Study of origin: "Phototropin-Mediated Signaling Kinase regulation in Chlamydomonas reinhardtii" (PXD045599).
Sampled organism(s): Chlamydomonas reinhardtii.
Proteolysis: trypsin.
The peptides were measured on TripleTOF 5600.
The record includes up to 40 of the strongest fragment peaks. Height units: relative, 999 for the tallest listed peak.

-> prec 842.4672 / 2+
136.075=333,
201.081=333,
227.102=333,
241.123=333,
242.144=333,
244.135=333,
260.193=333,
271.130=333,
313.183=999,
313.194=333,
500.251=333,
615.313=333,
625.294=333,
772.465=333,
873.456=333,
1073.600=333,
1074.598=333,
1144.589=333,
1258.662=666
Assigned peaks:
y2: 260.193
y8: 873.456
y12: 1258.662
b3: 313.183
Proposed peptide: IAQLNASIDEVAAQLK (probable)
Elemental formula: C73H126N20O25
Mass error: -0.3 ppm
Backbone bonds with an ion: 4 of 15
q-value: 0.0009
Protein: Uncharacterized protein (CHLRE_06g278195v5, A8J906)
Residues: 102-117
Neutral mass: 1682.920 Da